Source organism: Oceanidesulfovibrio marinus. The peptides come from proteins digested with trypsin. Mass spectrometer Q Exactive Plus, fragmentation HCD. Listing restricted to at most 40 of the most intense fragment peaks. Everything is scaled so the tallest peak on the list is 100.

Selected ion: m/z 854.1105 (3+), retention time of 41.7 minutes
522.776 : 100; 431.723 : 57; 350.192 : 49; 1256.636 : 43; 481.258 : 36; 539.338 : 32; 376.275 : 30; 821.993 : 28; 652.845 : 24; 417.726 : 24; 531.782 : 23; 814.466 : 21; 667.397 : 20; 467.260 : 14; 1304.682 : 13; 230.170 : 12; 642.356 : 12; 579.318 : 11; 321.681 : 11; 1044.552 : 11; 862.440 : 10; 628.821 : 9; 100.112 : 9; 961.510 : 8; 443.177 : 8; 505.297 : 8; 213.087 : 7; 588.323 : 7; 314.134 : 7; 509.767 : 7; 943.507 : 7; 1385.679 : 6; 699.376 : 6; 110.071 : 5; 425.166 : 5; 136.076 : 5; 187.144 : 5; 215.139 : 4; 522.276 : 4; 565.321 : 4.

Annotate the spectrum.
y1 +K[TMT6plex] = 376.275; y2 +Y = 539.338; y3 +Q = 667.397; y4 +F = 814.466; y5 +E = 943.507; y6 +T = 1044.552; y6++ = 522.776; y8 +PD = 1256.636; y8++ = 628.821; y9 +E = 1385.679; b3 +[TMT6plex]-GFA = 505.297; b4 +H = 642.356; b4++ = 321.681; b5 +G = 699.376; b5++ = 350.192; b6 +Y = 862.440; b6++ = 431.723; b7 +V = 961.510; b7++ = 481.258; b8++ +T = 531.782; b9++ +L = 588.323; b10 +E = 1304.682; b10++ = 652.845; b9-H2O++ = 579.318; int TL-CO = 187.144; int PD = 213.087; int TL = 215.139; int PDT = 314.134; int EPDT = 443.177; imm(H) = 110.071; imm(Y) = 136.076; tag ion = 230.170

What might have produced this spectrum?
{"[TMT6plex]-GFAHGYVTLEPDTEFQYK[TMT6plex]": "99%"}

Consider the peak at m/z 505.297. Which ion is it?
It is b3 at m/z 505.297: the first 3 residues (GFA), charge 1+.

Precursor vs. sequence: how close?
We calculate m/z 854.1090, so the error is +1.8 ppm.

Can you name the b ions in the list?
b3, b4, b5, b6, b7, b8, b9 and b10.